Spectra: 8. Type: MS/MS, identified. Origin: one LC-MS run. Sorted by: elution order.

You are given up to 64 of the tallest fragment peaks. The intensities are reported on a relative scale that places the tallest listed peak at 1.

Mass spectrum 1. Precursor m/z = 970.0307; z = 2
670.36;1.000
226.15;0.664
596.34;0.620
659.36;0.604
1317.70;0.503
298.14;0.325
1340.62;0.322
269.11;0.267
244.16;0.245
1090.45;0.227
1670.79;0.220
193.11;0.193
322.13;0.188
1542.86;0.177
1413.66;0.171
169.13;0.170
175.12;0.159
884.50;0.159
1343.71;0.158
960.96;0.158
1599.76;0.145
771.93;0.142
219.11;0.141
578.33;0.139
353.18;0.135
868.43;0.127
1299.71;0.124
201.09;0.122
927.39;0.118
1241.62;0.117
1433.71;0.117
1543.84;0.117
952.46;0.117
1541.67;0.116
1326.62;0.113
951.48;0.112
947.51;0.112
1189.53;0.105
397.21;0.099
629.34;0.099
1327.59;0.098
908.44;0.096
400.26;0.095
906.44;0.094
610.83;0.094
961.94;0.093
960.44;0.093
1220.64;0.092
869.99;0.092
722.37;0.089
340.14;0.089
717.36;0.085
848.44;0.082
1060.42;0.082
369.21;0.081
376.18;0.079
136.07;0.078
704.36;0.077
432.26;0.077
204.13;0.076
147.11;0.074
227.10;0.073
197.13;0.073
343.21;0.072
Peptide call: AEPVPKPPPETTVPPGTPK
Certainty: 90%
PTMs: none; Monoisotopic mass: 1938.0462 Da; Error: +0.3 ppm
Peak assignments: 147.11 is y1 | 201.09 is b2 | 226.15 is y2-H2O | 244.16 is y2 | 298.14 is b3 | 353.18 is internal PPGT | 369.21 is a4 | 397.21 is b4 | 578.33 is y6-H2O | 596.34 is y6 | 610.83 is y12++ | 659.36 is y13++ | 771.93 is y15++ | 848.44 is b17++ | 869.99 is y17++ | 1220.64 is y12 | 1317.70 is y13 | 1343.71 is b13 | 1542.86 is y15

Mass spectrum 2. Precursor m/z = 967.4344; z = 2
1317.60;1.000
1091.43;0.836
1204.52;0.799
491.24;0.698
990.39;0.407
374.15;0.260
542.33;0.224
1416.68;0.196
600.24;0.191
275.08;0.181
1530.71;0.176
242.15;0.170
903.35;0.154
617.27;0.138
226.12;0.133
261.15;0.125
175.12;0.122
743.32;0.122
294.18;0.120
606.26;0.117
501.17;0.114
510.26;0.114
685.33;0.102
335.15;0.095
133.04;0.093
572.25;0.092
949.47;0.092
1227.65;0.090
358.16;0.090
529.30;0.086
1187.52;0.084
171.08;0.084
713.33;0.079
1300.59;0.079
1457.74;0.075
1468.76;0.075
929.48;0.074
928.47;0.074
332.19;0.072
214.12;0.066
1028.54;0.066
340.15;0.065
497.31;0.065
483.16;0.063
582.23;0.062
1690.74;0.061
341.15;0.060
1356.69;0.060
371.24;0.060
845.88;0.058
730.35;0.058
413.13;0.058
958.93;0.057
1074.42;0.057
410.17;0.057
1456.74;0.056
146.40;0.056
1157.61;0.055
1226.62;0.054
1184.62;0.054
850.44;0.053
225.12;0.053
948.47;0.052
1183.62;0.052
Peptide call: GSVC[Carbamidomethyl]NVLLTSC[Carbamidomethyl]HDGVC[Carbamidomethyl]R
Certainty: 99%
PTMs: carbamidomethylation on C4, carbamidomethylation on C11 and carbamidomethylation on C16; Monoisotopic mass: 1932.8604 Da; Error: -3.2 ppm
Peak assignments: 133.04 is immonium C(cam) | 175.12 is y1 | 214.12 is internal NV | 226.12 is b3-H2O | 275.08 is internal C[Carbamidomethyl]N | 335.15 is y2 | 374.15 is internal VC[Carbamidomethyl]N | 491.24 is y4 | 501.17 is b5-NH3 | 600.24 is b6-NH3 | 606.26 is y5 | 617.27 is b6 | 713.33 is b7-NH3 | 730.35 is b7 | 743.32 is y6 | 845.88 is y14++ | 903.35 is y7 | 990.39 is y8 | 1091.43 is y9 | 1204.52 is y10 | 1317.60 is y11 | 1416.68 is y12 | 1530.71 is y13 | 1690.74 is y14

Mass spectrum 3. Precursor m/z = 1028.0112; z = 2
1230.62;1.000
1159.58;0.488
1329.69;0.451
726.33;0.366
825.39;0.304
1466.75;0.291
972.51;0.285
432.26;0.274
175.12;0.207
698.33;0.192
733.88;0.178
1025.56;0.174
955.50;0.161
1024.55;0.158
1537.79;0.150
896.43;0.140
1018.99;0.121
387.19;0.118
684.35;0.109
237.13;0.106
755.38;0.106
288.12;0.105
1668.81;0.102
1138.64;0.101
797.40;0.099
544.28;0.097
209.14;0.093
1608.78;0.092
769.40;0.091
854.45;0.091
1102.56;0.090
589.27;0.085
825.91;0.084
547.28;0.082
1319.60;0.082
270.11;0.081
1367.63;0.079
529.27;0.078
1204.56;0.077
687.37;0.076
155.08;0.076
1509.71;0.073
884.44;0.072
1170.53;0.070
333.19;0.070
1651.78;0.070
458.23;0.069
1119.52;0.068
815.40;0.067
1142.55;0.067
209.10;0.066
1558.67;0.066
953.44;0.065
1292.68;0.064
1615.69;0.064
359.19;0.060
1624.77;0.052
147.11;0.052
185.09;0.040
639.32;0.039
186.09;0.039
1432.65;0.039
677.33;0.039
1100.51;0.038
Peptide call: ATDVMAHVAGFTVAHDVSAR
Certainty: 99%
PTMs: none; Monoisotopic mass: 2054.0004 Da; Error: +3.6 ppm
Peak assignments: 155.08 is b2-H2O | 175.12 is y1 | 209.10 is internal AH | 209.14 is internal HV-CO | 237.13 is internal HV | 270.11 is b3-H2O | 288.12 is b3 | 333.19 is y3 | 359.19 is a4 | 387.19 is b4 | 432.26 is y4 | 529.27 is y5-H2O | 547.28 is y5 | 589.27 is b6 | 677.33 is b14-H2O++ | 684.35 is y6 | 698.33 is a7 | 726.33 is b7 | 733.88 is y14++ | 755.38 is y7 | 769.40 is y15++ | 797.40 is a8 | 825.39 is b8 | 825.91 is y16-H2O++ | 854.45 is y8 | 896.43 is b9 | 955.50 is y9 | 1018.99 is p-H2O++ | 1100.51 is b11 | 1102.56 is y10 | 1142.55 is y11-NH3 | 1159.58 is y11 | 1230.62 is y12 | 1329.69 is y13 | 1466.75 is y14 | 1537.79 is y15 | 1651.78 is y16-NH3 | 1668.81 is y16

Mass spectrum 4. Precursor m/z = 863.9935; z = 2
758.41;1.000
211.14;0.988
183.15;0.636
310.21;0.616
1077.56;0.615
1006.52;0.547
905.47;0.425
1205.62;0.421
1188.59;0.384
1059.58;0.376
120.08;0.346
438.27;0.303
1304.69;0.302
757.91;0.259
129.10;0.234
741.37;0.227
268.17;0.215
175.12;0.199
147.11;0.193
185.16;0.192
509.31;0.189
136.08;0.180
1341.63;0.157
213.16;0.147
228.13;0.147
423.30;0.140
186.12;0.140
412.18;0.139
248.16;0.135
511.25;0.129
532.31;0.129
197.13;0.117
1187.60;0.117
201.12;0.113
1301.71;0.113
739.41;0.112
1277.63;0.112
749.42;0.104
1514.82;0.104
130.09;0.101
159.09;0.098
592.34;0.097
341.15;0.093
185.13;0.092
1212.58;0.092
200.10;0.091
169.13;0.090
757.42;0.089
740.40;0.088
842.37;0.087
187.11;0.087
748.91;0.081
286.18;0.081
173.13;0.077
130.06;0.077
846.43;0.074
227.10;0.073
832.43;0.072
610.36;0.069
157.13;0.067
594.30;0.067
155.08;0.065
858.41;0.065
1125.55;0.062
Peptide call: LVPLVQATFPENAVTK
Certainty: 99%
PTMs: none; Monoisotopic mass: 1725.9665 Da; Error: +3.4 ppm
Peak assignments: 120.08 is immonium F | 129.10 is y1-H2O | 130.09 is y1-NH3 | 147.11 is y1 | 169.13 is internal VP-CO | 173.13 is internal VT-CO | 183.15 is internal PL-CO | 185.16 is a2 | 197.13 is internal VP | 200.10 is internal QA | 201.12 is internal VT | 211.14 is internal PL | 213.16 is b2 | 227.10 is internal PE | 228.13 is internal VQ | 248.16 is y2 | 310.21 is b3 | 341.15 is internal PEN | 412.18 is internal PENA | 423.30 is b4 | 438.27 is internal PLVQ | 509.31 is internal PLVQA | 511.25 is internal PENAV | 532.31 is y5 | 594.30 is y11-H2O++ | 610.36 is internal PLVQAT | 741.37 is y7-NH3 | 748.91 is y14-H2O++ | 757.91 is y14++ | 758.41 is y7 | 905.47 is y8 | 1006.52 is y9 | 1077.56 is y10 | 1187.60 is y11-H2O | 1188.59 is y11-NH3 | 1205.62 is y11 | 1304.69 is y12 | 1514.82 is y14

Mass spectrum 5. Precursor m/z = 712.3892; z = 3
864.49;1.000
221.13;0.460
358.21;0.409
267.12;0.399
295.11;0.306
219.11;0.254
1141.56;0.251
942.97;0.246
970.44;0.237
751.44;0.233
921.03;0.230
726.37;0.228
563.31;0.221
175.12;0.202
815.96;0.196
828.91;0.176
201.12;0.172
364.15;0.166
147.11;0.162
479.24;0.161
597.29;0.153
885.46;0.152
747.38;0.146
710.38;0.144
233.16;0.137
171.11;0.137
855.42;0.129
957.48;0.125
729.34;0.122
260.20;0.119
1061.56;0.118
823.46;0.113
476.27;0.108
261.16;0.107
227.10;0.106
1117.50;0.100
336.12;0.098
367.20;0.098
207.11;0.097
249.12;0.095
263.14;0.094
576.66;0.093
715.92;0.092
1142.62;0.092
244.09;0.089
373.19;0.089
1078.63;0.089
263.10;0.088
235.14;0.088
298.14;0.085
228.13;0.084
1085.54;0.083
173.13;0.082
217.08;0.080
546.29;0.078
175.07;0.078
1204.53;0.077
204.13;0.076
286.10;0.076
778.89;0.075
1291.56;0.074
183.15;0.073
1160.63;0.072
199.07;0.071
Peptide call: YMLPEASILVTTRPSTISR
Certainty: 90%
PTMs: none; Monoisotopic mass: 2134.1456 Da; Error: +0.1 ppm
Peak assignments: 175.12 is y1 | 267.12 is a2 | 295.11 is b2 | 298.14 is internal PEA | 358.21 is y3-NH3 | 546.29 is y5-NH3 | 576.66 is y16+++ | 715.92 is y13++ | 751.44 is y14++ | 815.96 is y15++ | 864.49 is y16++ | 921.03 is y17++
Likely interfering peptide: LGESVQDLSSFDEYSSELK [z=3] - 147.11 is y1 | 171.11 is b2 | 260.20 is y2 | 476.27 is y4 | 563.31 is y5 | 726.37 is y6 | 729.34 is b7 | 970.44 is y8 | 1117.50 is y9 | 1204.53 is y10

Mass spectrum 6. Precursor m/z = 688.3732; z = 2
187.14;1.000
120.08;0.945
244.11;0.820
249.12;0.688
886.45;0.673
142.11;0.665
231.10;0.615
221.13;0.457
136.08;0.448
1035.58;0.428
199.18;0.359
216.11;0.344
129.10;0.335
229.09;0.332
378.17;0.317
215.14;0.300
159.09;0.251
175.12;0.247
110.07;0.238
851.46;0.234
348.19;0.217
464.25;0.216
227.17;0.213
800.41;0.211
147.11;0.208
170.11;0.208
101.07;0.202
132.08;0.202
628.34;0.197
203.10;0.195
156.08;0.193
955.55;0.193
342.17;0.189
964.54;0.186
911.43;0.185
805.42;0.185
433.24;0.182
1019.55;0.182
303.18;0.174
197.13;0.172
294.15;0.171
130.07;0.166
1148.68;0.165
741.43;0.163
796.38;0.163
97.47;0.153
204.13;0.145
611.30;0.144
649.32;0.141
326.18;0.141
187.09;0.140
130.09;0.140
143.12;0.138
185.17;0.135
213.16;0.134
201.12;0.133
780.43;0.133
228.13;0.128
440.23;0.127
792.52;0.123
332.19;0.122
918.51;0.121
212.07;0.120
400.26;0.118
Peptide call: GWLTINNIGIM[Oxidation]K
Certainty: 99%
PTMs: oxidation on M11; Monoisotopic mass: 1374.7330 Da; Error: -0.8 ppm
Peak assignments: 129.10 is y1-H2O | 130.09 is y1-NH3 | 147.11 is y1 | 159.09 is immonium W | 216.11 is a2 | 244.11 is b2 | 294.15 is y2 | 400.26 is y4-CH4SO | 440.23 is b4-H2O | 464.25 is y4 | 741.43 is y7-CH4SO | 805.42 is y7 | 918.51 is y8 | 955.55 is y9-CH4SO | 1019.55 is y9
Likely interfering peptide: NNIALALEVTYR [z=2] - 175.12 is y1 | 229.09 is b2 | 342.17 is b3 | 780.43 is y6 | 851.46 is y7 | 964.54 is y8 | 1035.58 is y9

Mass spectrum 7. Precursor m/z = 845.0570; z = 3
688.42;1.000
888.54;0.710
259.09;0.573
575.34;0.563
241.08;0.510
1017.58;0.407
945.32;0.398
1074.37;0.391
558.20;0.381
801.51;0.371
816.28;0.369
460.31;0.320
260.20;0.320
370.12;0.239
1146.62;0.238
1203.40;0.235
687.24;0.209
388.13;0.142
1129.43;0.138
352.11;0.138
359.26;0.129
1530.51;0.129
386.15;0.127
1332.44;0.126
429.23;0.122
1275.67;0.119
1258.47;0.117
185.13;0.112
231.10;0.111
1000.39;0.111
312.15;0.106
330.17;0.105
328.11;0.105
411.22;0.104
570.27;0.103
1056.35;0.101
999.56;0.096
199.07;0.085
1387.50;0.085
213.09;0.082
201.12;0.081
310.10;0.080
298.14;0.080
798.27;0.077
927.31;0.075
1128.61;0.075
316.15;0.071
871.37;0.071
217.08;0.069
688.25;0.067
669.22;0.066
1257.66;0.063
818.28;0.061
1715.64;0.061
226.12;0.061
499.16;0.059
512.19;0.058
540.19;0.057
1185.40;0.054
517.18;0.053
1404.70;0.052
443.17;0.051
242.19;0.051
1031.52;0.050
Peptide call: AIPAGC[Carbamidomethyl]GDEEEEEEESILDTVLK
Certainty: 99%
PTMs: carbamidomethylation on C6; Monoisotopic mass: 2532.1425 Da; Error: +2.6 ppm
Peak assignments: 185.13 is b2 | 199.07 is internal ES-H2O | 201.12 is internal SI | 217.08 is internal ES | 226.12 is internal PAG | 231.10 is internal EE-CO | 241.08 is internal EE-H2O | 242.19 is y2-H2O | 259.09 is internal EE | 260.20 is y2 | 298.14 is internal DTV-H2O | 312.15 is internal ESI-H2O | 316.15 is internal DTV | 330.17 is internal ESI | 359.26 is y3 | 370.12 is internal EEE-H2O | 386.15 is internal PAGC[Carbamidomethyl] | 388.13 is internal EEE | 429.23 is internal SILD | 443.17 is internal PAGC[Carbamidomethyl]G | 460.31 is y4 | 517.18 is internal EEEE | 558.20 is internal PAGC[Carbamidomethyl]GD | 570.27 is b6 | 575.34 is y5 | 688.42 is y6 | 801.51 is y7 | 888.54 is y8 | 999.56 is y9-H2O | 1017.58 is y9 | 1128.61 is y10-H2O | 1146.62 is y10 | 1257.66 is y11-H2O | 1275.67 is y11 | 1404.70 is y12

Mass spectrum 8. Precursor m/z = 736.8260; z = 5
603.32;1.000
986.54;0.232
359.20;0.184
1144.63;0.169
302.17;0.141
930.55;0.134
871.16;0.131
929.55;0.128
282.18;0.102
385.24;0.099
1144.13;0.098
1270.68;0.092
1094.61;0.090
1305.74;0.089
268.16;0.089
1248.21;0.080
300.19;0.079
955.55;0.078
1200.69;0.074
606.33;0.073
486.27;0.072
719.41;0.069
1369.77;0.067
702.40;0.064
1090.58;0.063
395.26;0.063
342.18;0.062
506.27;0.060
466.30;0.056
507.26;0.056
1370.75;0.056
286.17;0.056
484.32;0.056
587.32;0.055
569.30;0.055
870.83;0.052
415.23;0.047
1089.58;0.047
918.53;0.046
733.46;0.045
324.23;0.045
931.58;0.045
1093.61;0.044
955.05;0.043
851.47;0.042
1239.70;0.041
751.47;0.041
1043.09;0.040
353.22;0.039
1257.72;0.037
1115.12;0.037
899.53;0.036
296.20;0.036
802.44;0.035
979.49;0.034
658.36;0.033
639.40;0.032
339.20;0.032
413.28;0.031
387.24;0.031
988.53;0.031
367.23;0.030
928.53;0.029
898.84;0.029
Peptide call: VVTIAPGLFATPLLTTLPEKVRNFLASQVPFPSR
Certainty: 90%
PTMs: none; Monoisotopic mass: 3679.0865 Da; Error: +1.9 ppm
Peak assignments: 268.16 is internal PGL | 282.18 is b3-H2O | 286.17 is internal TIA | 300.19 is b3 | 302.17 is y5++ | 324.23 is internal PLL | 339.20 is internal IAPG | 342.18 is y3-NH3 | 359.20 is y3 | 385.24 is internal VTIA | 395.26 is b4-H2O | 413.28 is b4 | 415.23 is internal PGLF | 466.30 is b5-H2O | 484.32 is b5 | 486.27 is internal PGLFA | 506.27 is y4 | 587.32 is internal PGLFAT | 603.32 is y5 | 702.40 is y6 | 733.46 is b8-H2O | 751.47 is b8 | 870.83 is y23+++ | 871.16 is y23+++ M+1 | 986.54 is y17++ | 988.53 is y9 | 1043.09 is y18++ | 1093.61 is y19++ | 1144.13 is y20++ | 1144.63 is y20++ M+1 | 1200.69 is y21++ | 1248.21 is y22-H2O++ | 1305.74 is y23++
Likely interfering peptide: YASILMGISNGVGTLSGMVC[Carbamidomethyl]PLIVGAMTK [z=4] - 507.26 is y5 | 606.33 is y6 | 719.41 is y7 | 929.55 is y9 | 1089.58 is y10

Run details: The sample was sourced from Mus musculus. Peptides were produced with trypsin as the protease. The spectra come from Q Exactive Plus, and fragmentation was by HCD.